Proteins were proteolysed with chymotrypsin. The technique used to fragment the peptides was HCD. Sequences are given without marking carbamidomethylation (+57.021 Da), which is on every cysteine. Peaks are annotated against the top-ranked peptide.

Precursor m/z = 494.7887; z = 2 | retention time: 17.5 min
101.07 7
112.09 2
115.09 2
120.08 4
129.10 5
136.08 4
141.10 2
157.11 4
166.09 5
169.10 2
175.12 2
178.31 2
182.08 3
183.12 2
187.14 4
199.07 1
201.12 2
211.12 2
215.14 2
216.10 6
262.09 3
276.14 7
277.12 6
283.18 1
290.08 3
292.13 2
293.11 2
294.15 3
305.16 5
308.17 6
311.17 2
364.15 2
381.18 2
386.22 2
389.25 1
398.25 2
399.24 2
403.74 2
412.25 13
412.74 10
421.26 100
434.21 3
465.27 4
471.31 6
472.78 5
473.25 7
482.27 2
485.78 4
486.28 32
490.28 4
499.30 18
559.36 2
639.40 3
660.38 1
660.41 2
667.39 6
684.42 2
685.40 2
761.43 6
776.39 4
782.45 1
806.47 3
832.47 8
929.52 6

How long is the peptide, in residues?
It contains 9 residues.

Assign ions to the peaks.
166.09 y1; 490.28 y4; 660.38 y6; 761.43 y7; 832.47 y8; 386.22 b4; 499.30 b5; 667.39 b7; 412.25 b8 2+; 305.16 y2-NH3; 473.25 y4-NH3; 211.12 b2-NH3; 482.27 b5-NH3; 806.47 b8-NH3; 403.74 b8-NH3 2+; 471.31 a5; 639.40 a7; 485.78 precursor-H2O 2+; 486.28 precursor-NH3 2+; 112.09 R-NH3 immonium; 120.08 F immonium

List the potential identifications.
1) RATGIPARF (0.99)